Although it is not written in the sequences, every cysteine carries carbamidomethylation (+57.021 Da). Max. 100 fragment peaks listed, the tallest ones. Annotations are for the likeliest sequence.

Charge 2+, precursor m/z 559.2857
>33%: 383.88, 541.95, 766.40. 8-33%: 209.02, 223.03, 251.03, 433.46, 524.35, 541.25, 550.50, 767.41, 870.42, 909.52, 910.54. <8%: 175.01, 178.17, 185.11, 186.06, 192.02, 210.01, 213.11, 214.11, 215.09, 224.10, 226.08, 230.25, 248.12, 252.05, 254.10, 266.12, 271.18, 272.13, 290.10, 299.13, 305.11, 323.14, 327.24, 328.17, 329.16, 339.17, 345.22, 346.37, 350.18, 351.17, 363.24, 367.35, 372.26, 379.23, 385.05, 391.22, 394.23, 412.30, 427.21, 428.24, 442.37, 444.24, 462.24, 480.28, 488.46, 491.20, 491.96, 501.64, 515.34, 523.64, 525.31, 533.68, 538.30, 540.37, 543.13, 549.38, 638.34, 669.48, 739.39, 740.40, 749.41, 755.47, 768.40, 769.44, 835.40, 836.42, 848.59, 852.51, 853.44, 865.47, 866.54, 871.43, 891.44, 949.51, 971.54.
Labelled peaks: y(5) (638.34) | y(6) +T (739.39) | y(8) +GL (909.52) | b(2) +AH (209.02) | b(3) +G (266.12) | b(4) +L (379.23) | b(8) (870.42) | y(7)-NH3 (835.40) | p-H2O^2 (550.50) | y(6) iso1 (740.40) | y(7)-NH3 iso1 (836.42) | b(8) iso1 (871.43) | y(8) iso1 (910.54)
Suggested sequence: AHGLTFQDTK
Confidence in the match: 0.99
Error: +0.4 ppm
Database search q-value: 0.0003
Protein's organism: Thermaerobacillus caldiproteolyticus
Stretches of unproven order: A1-H2, F6-D8, T9-K10

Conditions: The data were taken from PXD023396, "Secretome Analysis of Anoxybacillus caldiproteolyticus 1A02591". The sample originates from Thermaerobacillus caldiproteolyticus. Sample conditions: strain: 1A02591; material: culture supernatant (secretome); medium: casein medium (0.3% casein, 0.2% yeast extract, artificial seawater, pH 7.5); time: 12 h growth at 55°C; extract: TCA/acetone precipitated proteins, trypsin digest; genome: JAEILW000000000. Digest: trypsin. How were the spectra acquired? On LTQ Orbitrap Elite, using CID. The fragment scans are low resolution (about ±0.5 m/z).